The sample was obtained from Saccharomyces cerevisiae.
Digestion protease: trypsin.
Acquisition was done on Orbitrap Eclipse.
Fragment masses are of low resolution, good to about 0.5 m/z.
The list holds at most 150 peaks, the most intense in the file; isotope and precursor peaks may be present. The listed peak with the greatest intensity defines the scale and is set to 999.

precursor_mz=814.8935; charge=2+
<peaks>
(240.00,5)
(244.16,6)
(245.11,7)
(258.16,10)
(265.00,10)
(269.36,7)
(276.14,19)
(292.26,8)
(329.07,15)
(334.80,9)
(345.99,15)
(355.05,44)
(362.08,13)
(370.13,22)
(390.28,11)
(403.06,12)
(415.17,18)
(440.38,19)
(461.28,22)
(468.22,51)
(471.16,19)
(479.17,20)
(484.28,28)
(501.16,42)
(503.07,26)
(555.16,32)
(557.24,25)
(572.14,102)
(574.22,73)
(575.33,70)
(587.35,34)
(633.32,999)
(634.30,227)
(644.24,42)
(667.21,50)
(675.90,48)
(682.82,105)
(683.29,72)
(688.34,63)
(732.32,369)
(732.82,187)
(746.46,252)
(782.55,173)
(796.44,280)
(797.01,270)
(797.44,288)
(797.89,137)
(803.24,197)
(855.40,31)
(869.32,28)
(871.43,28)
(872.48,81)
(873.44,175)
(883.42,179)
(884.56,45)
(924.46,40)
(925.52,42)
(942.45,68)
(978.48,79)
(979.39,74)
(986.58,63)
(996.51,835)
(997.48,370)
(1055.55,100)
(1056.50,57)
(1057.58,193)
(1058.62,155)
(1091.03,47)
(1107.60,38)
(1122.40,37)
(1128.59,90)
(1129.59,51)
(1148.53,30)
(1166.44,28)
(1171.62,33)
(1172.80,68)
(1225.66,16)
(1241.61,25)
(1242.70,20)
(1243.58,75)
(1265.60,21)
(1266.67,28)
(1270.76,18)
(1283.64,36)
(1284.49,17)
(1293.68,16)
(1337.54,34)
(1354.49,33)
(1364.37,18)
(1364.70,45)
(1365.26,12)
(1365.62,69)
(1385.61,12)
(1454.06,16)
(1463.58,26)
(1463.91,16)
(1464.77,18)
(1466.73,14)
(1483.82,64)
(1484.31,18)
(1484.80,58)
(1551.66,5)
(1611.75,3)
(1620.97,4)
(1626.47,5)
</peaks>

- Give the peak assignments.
  479.17 -> y4 | 633.32 -> y6 +PG | 746.46 -> y7 +I | 1057.58 -> y10 +PDV | 1128.59 -> y11 +A | 501.16 -> b5 | 572.14 -> b6 +A | 883.42 -> b9 +PDV | 996.51 -> b10 +I | 1265.60 -> b13 +PGD | 1364.70 -> b14 +V | 1463.58 -> b15 +V | 461.28 -> y4-H2O | 942.45 -> y9-H2O | 355.05 -> b4-H2O | 484.28 -> b5-NH3 | 555.16 -> b6-NH3 | 978.48 -> b10-H2O | 855.40 -> a9 | 634.30 -> y6 isotope | 884.56 -> b9 isotope | 997.48 -> b10 isotope | 1058.62 -> y10 isotope | 1129.59 -> y11 isotope

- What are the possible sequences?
  1. GEADQAPDVIPGDVVF: 98%

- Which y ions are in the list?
  y4, y6, y7, y10 and y11.